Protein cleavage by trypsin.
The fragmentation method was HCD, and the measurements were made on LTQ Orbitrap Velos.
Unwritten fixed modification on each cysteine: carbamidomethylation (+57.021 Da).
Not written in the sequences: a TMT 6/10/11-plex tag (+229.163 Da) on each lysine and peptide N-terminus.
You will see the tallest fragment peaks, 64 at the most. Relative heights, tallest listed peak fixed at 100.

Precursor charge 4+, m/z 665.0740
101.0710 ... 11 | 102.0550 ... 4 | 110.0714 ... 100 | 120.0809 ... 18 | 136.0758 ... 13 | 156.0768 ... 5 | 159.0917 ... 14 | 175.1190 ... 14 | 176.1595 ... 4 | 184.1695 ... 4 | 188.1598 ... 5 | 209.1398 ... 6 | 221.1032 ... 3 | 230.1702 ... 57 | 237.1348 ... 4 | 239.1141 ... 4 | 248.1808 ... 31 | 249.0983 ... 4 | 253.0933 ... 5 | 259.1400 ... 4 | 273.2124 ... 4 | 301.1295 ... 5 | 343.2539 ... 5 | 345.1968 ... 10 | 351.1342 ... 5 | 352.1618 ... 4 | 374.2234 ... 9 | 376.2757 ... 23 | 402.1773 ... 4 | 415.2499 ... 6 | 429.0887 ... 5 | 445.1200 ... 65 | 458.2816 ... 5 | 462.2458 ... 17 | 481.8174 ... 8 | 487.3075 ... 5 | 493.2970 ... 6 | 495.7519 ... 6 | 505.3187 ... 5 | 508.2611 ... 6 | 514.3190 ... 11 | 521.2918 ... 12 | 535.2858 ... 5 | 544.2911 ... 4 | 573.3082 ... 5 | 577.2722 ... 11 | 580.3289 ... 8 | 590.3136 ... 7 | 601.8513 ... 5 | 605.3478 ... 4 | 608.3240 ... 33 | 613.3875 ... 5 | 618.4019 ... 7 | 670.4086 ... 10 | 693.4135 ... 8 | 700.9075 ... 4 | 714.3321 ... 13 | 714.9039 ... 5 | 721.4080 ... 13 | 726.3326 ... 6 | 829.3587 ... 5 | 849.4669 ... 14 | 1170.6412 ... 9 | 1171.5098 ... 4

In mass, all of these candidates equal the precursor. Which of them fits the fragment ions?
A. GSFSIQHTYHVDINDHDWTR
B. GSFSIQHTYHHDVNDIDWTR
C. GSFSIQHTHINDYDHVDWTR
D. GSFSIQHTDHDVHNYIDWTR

A, which is GSFSIQHTYHVDINDHDWTR. Series b and y, matched ions: 12 for A, 9 for B, 9 for C and 9 for D.

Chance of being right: 99%
Assignments: y1+ 175.1190 | y3+ 462.2458 | y4+ 577.2722 | y5+ 714.3321 | y6+ 829.3587 | y9+ 1171.5098 | b2+ 374.2234 | b3+ 521.2918 | b4+ 608.3240 | b5+ 721.4080 | b6+ 849.4669 | b8++ 544.2911 | y2-NH3+ 259.1400 | b4-H2O+ 590.3136 | b8-H2O++ 535.2858 | a3+ 493.2970 | a4+ 580.3289 | a5+ 693.4135 | internal-HV-CO 209.1398 | internal-HT-H2O 221.1032 | internal-HV 237.1348 | internal-HT 239.1141 | internal-DH 253.0933 | internal-YH 301.1295 | internal-HVD 352.1618 | internal-HTY 402.1773 | immonium Q 101.0710 | immonium H 110.0714 | immonium F 120.0809 | immonium Y 136.0758 | immonium W 159.0917 | whole tag 230.1702